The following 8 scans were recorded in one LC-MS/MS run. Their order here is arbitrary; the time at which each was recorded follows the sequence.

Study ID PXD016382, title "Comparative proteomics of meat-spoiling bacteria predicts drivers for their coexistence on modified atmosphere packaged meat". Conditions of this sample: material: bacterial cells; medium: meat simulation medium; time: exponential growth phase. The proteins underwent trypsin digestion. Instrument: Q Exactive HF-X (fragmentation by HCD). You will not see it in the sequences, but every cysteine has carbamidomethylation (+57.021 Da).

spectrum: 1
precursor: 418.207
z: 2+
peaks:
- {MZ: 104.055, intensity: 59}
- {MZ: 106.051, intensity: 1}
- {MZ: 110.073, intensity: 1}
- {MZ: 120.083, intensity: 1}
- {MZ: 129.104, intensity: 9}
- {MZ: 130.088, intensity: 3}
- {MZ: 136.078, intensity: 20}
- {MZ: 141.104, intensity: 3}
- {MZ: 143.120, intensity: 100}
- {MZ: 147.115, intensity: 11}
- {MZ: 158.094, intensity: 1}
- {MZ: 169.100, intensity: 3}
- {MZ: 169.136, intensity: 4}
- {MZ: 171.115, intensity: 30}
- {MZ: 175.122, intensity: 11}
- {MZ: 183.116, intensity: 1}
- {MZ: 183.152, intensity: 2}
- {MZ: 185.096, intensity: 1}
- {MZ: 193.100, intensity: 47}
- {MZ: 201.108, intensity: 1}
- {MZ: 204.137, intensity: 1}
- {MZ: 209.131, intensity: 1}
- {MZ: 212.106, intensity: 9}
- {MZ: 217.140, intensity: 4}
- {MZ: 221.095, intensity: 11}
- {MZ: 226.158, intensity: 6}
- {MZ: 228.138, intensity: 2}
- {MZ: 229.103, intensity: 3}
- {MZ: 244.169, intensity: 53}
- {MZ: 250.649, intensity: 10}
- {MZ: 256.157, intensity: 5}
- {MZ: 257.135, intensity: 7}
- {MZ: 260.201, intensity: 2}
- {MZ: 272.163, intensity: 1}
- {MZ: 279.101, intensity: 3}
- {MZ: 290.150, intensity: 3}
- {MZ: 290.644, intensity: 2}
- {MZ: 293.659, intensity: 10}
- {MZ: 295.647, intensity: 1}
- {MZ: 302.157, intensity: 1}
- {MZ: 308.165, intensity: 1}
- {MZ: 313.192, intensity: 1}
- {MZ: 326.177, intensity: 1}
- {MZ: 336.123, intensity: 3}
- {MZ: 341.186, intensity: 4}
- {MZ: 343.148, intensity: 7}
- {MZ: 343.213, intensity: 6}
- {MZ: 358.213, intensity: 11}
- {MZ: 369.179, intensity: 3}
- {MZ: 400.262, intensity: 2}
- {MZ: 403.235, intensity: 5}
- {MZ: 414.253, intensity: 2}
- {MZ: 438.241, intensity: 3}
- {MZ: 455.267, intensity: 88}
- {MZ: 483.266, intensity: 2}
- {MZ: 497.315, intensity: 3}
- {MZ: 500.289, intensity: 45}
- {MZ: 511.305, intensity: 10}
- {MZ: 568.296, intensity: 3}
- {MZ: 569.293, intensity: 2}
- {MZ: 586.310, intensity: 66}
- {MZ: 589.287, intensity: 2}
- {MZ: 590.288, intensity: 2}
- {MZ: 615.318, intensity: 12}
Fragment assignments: immonium Y (136.078) | y1-NH3 (158.094) | y1 (175.122) | a2 (193.100) | b2 (221.095) | y4++ (250.649) | y2 (290.150) | y5++ (308.165) | int. DPI (326.177) | b3 (336.123) | y3 (403.235) | y4-NH3 (483.266) | y4 (500.289) | y5 (615.318)
Candidates:
* GYDPIDR: 98%
RT (min): 33.1

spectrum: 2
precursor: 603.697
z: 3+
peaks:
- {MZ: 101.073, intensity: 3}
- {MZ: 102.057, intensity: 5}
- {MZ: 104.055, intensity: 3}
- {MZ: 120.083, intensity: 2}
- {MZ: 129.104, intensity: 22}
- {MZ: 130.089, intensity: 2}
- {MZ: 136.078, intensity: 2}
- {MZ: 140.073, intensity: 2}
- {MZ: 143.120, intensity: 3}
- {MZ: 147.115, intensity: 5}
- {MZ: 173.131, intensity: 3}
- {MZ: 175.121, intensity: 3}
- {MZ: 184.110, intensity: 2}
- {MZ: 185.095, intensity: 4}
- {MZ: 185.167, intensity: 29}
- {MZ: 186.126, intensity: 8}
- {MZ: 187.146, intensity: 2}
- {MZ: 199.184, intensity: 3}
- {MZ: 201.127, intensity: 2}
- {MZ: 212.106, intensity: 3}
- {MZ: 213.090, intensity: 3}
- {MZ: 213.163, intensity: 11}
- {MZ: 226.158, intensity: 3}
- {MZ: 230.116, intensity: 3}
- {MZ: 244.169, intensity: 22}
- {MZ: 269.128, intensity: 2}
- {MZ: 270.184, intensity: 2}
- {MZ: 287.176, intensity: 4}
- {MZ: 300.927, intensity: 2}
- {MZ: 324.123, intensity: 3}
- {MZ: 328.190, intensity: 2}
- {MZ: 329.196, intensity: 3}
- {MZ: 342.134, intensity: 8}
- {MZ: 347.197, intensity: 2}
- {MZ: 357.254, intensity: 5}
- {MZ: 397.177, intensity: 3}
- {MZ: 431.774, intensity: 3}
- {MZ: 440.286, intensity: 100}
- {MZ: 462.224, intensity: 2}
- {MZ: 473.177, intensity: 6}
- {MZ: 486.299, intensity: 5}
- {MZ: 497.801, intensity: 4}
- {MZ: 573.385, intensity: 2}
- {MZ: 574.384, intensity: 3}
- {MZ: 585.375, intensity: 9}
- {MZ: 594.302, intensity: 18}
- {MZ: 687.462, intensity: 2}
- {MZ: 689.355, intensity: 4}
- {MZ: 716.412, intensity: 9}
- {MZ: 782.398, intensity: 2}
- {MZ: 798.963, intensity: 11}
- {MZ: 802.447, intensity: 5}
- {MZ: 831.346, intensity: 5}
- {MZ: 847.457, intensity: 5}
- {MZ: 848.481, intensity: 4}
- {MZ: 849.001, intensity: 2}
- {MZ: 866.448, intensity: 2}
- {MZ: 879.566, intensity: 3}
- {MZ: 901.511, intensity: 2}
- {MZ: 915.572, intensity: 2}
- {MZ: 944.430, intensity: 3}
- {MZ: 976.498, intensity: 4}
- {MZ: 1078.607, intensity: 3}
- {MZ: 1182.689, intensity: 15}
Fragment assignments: immonium E (102.057) | y1-H2O (129.104) | y1-NH3 (130.089) | y1 (147.115) | a2 (185.167) | int. GAT-H2O (212.106) | b2 (213.163) | int. GAT (230.116) | b3 (270.184) | int. TGK (287.176) | y3 (347.197) | y4 (462.224) | y6 (689.355) | y16++ (798.963) | y7 (802.447) | y8 (901.511) | y11 (1182.689)
Candidates:
* IVGATGKPALVLNIDAEK: 99%
RT (min): 47.2

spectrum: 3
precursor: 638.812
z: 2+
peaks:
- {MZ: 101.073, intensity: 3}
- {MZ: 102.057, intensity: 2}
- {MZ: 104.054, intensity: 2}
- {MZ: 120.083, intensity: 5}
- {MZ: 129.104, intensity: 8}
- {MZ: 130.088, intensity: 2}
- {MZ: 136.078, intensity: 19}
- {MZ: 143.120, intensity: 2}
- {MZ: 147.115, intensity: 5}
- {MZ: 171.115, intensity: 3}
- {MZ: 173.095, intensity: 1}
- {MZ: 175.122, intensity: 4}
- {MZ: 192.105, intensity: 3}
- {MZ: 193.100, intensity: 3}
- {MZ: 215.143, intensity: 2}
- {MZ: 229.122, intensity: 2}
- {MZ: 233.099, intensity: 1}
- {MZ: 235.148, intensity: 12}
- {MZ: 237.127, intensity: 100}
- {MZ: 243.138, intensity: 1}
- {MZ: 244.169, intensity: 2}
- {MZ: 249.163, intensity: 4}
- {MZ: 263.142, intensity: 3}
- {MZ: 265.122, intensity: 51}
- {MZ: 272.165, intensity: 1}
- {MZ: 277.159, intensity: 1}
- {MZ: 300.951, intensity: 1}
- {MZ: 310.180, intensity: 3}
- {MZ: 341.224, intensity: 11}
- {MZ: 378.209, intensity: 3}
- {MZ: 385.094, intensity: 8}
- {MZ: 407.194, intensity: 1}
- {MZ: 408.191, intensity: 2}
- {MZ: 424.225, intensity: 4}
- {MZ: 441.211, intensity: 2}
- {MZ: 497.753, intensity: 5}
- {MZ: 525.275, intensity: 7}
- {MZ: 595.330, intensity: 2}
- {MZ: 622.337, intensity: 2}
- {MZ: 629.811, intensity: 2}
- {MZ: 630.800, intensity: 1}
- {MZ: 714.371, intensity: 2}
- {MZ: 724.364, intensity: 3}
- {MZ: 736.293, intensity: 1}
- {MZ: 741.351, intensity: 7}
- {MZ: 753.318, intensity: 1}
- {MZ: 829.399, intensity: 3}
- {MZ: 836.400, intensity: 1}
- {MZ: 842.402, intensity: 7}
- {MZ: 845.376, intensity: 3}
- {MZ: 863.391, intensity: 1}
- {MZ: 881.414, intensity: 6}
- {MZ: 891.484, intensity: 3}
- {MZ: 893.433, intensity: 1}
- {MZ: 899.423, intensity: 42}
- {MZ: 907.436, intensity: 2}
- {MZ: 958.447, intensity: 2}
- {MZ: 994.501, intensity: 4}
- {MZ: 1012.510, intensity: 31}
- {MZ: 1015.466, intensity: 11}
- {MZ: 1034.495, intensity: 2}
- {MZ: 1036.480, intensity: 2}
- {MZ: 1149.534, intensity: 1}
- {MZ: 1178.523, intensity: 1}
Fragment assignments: y1-H2O (129.104) | y1-NH3 (130.088) | immonium Y (136.078) | int. IG-CO (143.120) | y1 (147.115) | int. IG (171.115) | a2 (237.127) | int. YI-CO (249.163) | b2 (265.122) | int. IGT (272.165) | int. YI (277.159) | y2 (310.180) | b3 (378.209) | y3-NH3 (407.194) | y3 (424.225) | y8-H2O++ (441.211) | y9-H2O++ (497.753) | y4 (525.275) | parent-H2O++ (629.811) | y6 (741.351) | y7 (842.402) | y8-H2O (881.414) | y8 (899.423) | y9-H2O (994.501) | y9 (1012.510)
Candidates:
* TYIGTTDTNYK: 90%
RT (min): 33.3

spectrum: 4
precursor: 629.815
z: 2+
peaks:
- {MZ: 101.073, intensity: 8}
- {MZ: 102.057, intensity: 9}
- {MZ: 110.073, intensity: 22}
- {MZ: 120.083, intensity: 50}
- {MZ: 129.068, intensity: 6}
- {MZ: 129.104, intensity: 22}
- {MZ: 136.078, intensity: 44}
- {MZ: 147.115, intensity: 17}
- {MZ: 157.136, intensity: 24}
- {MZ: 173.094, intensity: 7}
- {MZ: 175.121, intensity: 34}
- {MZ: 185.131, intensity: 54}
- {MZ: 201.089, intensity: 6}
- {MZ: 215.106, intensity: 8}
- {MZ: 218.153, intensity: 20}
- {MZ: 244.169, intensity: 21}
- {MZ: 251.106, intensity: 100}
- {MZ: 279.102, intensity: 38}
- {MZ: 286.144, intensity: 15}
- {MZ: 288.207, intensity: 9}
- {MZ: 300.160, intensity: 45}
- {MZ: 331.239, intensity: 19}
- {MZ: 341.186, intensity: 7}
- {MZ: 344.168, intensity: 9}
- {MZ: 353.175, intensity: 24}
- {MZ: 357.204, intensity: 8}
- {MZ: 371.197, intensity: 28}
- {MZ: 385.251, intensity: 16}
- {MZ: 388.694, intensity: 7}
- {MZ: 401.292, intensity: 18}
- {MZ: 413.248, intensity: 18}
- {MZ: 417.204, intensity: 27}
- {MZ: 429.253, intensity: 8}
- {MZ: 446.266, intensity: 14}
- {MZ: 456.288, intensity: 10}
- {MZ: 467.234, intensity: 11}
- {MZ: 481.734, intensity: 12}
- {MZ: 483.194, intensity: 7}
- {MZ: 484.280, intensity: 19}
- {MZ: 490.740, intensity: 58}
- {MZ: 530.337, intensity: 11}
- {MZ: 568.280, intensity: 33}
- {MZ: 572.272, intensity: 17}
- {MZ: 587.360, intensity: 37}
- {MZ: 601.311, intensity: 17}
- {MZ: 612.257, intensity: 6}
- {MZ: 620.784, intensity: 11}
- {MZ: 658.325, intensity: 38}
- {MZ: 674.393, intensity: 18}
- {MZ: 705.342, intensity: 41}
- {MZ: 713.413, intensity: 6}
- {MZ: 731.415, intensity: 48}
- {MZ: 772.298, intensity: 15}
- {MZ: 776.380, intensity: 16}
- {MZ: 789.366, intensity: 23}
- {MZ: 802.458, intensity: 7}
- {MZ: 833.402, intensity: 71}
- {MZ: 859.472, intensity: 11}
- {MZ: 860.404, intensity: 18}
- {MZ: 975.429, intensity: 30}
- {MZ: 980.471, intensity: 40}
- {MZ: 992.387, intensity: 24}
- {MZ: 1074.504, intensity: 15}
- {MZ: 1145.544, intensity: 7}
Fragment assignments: y1-H2O (129.104) | y1 (147.115) | a2 (157.136) | b2 (185.131) | y2 (244.169) | y4 (429.253) | b6 (601.311) | y8 (789.366) | y9 (860.404) | y10 (975.429) | y11 (1074.504) | y12 (1145.544)
Candidates:
* IAVDAMGGDNAPK: 99%
Probably mixed in: DYFGAHTYER/2 at m/z 629.79, with y1 (175.121) | b2 (279.102) | y3 (467.234) | b4 (483.194) | y4 (568.280) | y5 (705.342) | y6 (776.380) | y7 (833.402) | y8 (980.471)
RT (min): 35.7

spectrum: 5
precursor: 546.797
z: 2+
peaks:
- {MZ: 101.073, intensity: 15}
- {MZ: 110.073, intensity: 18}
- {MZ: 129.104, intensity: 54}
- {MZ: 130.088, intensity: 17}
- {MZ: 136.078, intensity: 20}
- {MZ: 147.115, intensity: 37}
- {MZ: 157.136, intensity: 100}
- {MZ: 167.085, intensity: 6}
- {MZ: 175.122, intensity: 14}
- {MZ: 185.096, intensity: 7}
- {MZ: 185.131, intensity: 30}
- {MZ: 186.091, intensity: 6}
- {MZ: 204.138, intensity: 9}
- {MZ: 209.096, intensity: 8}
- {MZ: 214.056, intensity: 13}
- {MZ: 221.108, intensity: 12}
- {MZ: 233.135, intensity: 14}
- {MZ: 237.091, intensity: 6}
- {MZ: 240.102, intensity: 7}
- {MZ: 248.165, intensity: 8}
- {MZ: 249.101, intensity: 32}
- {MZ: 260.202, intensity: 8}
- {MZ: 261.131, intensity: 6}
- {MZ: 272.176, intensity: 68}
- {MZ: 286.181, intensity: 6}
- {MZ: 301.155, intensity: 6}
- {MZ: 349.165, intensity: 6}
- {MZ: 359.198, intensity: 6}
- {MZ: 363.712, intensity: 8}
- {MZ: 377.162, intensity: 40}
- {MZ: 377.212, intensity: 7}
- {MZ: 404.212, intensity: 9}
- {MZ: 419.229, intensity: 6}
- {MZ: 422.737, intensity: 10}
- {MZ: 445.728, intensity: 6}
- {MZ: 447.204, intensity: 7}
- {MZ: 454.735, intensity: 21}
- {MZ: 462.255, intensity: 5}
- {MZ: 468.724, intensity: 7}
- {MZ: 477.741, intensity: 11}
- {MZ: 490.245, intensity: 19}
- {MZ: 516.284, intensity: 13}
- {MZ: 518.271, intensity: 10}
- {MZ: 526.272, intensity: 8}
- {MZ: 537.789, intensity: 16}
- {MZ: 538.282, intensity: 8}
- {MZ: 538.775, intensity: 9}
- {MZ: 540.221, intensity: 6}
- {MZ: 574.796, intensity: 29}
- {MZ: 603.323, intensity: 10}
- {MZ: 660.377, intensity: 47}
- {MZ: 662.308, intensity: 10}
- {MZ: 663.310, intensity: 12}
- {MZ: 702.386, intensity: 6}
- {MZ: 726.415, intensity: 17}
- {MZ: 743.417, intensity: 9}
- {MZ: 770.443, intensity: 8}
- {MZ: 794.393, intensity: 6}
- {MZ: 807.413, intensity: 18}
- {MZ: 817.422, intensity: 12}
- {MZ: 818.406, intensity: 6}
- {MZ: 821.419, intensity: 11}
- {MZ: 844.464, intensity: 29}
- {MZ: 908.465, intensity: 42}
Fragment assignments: immonium Q (101.073) | y1-H2O (129.104) | y1-NH3 (130.088) | y1 (147.115) | a2 (157.136) | b2 (185.131) | y2 (260.202) | b3 (286.181) | y7++ (404.212) | y8-CH4SO++ (422.737) | y8-H2O++ (445.728) | y8++ (454.735) | parent-H2O++ (537.789) | parent-NH3++ (538.282) | y6 (660.377) | y7-CH4SO (743.417) | y7 (807.413) | y8-CH4SO (844.464) | y8 (908.465)
Candidates:
* AITM[Oxidation]NGTQLK: 99%
RT (min): 28.7

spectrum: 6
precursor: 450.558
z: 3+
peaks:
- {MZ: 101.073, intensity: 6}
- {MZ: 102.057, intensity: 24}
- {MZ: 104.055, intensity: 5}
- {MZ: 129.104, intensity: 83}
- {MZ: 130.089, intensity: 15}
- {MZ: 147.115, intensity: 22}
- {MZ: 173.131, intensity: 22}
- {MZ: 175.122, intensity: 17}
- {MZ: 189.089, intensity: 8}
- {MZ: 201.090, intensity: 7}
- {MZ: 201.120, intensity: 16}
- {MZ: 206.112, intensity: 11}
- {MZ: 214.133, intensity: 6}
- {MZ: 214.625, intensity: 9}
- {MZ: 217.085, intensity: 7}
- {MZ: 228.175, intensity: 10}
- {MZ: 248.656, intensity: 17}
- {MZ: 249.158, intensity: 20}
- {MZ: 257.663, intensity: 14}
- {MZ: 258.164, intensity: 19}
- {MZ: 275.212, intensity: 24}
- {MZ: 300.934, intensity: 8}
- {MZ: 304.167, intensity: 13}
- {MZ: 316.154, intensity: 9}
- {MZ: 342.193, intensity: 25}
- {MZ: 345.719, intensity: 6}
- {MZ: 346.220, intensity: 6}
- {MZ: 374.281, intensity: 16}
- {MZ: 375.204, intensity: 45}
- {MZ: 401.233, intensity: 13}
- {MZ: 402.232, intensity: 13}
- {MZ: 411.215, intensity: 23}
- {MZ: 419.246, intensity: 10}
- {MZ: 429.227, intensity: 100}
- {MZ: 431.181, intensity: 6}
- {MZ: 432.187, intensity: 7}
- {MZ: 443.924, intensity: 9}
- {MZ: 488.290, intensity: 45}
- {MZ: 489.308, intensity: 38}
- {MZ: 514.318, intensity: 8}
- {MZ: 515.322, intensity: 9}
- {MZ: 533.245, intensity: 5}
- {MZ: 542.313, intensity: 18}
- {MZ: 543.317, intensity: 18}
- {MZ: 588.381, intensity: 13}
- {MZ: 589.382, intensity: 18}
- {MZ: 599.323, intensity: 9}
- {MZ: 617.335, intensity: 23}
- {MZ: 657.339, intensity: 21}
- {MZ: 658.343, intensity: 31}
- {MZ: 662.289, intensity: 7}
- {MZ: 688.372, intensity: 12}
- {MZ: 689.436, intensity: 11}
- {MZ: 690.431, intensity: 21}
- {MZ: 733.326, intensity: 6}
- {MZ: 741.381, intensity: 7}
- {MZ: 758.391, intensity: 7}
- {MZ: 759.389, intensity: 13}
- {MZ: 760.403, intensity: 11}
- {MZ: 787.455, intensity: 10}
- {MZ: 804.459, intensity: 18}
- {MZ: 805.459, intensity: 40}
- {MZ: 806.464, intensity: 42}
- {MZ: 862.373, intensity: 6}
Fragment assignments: immonium Q (101.073) | immonium E (102.057) | immonium M (104.055) | y1 (175.122) | y2 (304.167) | y3 (375.204) | y4 (488.290) | b4 (533.245) | y5-H2O (599.323) | y5 (617.335) | b5 (662.289) | y6 (688.372) | b6 (733.326) | b7 (862.373)
Candidates:
* M[Oxidation]KQEEAELAER: 99%
Probably mixed in: RGQSIDTVDVKK/3 at m/z 449.26, with y1 (147.115) | b2 (214.133) | y2 (275.212) | b3 (342.193) | y3 (374.281) | b4 (429.227) | y4 (489.308) | b5 (542.313) | y5 (588.381) | b6 (657.339) | b7 (758.391) | y7 (804.459)
RT (min): 26.3

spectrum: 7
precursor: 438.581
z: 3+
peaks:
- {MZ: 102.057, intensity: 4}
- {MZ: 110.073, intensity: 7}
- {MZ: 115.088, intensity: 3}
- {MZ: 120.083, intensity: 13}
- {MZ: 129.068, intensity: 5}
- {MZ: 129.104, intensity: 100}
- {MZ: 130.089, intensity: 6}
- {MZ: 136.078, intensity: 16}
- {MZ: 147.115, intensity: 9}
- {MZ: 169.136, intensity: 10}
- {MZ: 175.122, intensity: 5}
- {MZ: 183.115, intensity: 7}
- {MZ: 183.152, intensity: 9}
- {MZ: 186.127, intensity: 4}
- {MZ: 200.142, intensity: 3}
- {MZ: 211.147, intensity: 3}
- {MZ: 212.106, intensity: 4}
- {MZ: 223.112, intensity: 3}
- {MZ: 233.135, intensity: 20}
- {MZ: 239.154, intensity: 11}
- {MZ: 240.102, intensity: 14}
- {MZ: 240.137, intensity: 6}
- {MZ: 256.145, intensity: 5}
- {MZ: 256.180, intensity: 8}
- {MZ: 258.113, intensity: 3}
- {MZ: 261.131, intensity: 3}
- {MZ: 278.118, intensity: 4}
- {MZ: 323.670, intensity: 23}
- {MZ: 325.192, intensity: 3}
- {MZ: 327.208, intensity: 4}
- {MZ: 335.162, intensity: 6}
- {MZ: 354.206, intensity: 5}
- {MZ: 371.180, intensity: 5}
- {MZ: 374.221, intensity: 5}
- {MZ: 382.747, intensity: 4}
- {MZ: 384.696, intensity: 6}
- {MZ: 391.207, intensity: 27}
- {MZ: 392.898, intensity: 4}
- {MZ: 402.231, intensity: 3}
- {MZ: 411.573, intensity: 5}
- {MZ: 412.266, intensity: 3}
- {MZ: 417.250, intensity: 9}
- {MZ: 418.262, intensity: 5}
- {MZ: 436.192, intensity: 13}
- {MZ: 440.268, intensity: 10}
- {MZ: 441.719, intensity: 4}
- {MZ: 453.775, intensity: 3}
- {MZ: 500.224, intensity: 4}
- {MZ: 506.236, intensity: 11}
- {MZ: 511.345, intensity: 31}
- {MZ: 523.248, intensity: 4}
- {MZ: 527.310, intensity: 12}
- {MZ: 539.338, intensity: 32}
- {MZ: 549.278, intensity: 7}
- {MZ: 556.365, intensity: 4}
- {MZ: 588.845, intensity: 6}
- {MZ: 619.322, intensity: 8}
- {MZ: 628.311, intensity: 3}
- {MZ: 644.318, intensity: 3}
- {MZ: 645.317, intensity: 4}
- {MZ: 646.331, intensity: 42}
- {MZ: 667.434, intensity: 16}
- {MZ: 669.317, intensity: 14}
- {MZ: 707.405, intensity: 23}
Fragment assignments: immonium H (110.073) | immonium F (120.083) | y1 (175.122) | a2 (233.135) | y4++ (256.145) | b2 (261.131) | y6++ (354.206) | y3 (374.221) | b7++ (402.231) | parent-CH4SO+++ (417.250) | y8++ (453.775) | y9++ (527.310) | y6 (707.405)
Candidates:
* M[Oxidation]IFAKPVHAQR: 99%
Probably mixed in: VRPSVKPICEK/3 at m/z 438.26, with y1 (147.115) | b2 (256.180) | y3 (436.192) | b4 (440.268) | b5 (539.338) | y4 (549.278) | y5 (646.331) | b6 (667.434)
RT (min): 26.9

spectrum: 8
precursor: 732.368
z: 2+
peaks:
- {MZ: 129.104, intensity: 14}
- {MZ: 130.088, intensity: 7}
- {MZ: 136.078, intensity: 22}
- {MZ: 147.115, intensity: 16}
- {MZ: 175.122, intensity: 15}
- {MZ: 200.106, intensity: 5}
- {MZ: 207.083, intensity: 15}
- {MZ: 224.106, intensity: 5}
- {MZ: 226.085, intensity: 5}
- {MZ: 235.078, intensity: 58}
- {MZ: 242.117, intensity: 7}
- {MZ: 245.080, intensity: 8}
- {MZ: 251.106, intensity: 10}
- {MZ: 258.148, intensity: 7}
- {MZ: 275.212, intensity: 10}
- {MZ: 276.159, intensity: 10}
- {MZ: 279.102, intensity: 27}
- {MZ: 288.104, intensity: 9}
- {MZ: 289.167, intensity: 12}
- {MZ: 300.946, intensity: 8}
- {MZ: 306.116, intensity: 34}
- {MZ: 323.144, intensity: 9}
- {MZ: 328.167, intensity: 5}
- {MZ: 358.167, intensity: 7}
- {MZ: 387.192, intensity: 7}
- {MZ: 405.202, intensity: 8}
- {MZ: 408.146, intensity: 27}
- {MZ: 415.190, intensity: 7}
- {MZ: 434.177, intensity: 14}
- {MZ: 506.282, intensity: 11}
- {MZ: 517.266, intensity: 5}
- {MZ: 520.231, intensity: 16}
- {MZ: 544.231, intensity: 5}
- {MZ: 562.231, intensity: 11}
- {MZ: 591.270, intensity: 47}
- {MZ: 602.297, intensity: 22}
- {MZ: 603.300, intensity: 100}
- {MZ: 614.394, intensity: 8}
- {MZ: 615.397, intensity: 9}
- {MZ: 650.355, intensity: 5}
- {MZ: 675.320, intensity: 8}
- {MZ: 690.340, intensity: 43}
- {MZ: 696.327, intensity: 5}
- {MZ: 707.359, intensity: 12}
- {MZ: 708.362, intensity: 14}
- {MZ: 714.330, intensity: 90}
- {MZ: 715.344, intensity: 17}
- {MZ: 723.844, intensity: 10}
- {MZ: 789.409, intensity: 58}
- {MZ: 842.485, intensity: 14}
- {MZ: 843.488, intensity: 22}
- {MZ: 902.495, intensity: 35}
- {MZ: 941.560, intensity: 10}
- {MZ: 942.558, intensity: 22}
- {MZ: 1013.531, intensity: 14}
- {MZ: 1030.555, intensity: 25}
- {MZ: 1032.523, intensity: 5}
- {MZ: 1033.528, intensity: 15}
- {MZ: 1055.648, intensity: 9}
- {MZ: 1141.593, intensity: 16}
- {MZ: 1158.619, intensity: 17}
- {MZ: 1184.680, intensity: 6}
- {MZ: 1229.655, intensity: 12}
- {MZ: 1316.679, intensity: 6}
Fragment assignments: y1-H2O (129.104) | y1-NH3 (130.088) | y1 (147.115) | int. AQ (200.106) | a2 (207.083) | b2 (235.078) | b3-CH4SO (242.117) | int. DE (245.080) | y2-H2O (258.148) | y2 (276.159) | b3-H2O (288.104) | b3 (306.116) | int. AQQ (328.167) | y3-H2O (387.192) | y3 (405.202) | int. VADE (415.190) | b4 (434.177) | y4 (520.231) | b5-H2O (544.231) | b5 (562.231) | y5 (591.270) | b6 (675.320) | y6 (690.340) | y7 (789.409) | y8 (902.495) | y9-NH3 (1013.531) | y9 (1030.555) | y10-NH3 (1141.593) | y10 (1158.619) | y11 (1229.655) | y12 (1316.679)
Candidates:
* M[Oxidation]SAQQIVVADEEK: 99%
Probably mixed in: YDELVNNPEIKK/2 at m/z 731.39, with y2 (275.212) | b2 (279.102) | b3 (408.146) | y5 (614.394) | y7 (842.485) | y8 (941.560)
RT (min): 34.8